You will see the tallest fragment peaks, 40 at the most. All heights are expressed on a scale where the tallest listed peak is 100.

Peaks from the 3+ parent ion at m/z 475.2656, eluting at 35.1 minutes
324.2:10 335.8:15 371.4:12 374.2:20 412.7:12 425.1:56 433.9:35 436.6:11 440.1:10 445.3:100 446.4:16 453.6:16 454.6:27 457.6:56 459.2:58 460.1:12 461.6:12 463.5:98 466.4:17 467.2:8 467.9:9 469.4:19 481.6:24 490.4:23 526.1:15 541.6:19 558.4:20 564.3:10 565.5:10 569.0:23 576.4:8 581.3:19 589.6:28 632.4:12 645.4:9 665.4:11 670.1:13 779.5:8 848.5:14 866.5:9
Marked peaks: y3 at 374.2 | y4 at 445.3 | y5 at 558.4 | y6 at 645.4 | b3 at 564.3 | b4 at 665.4 | b5 at 779.5 | b6 at 866.5 | b6(2+) at 433.9 | b7(2+) at 490.4 | b8(2+) at 526.1 | b6-18(2+) at 425.1 | y4+i at 446.4
Match: [TMTpro]-TASTNSIAQAR
Confidence: near certain, 99%
Modified residues: a TMTpro tag on the N-terminus; Chemical formula: C52[13C]7H103N17[15N]2O21; Precursor mass error: -0.1 ppm; Share of listed intensity explained: 37%; From protein: Guanine nucleotide-binding protein G(I)/G(S)/G(O) subunit gamma-12 (Gng12, Q9DAS9); Protein positions: 5-15; Organism: Mus musculus; Measured neutral mass: 1422.775 Da

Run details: The origin of the sample is Mus musculus. Experimental condition: material: retina; mixed conditions: nine mouse strains at 4, 12 and 18 months, both sexes, plus pooled carrier channel. The peptides result from digestion with trypsin. Fragment spectra were generated by CID and measured on Orbitrap Eclipse. Fragment m/z values are accurate only to about 0.5.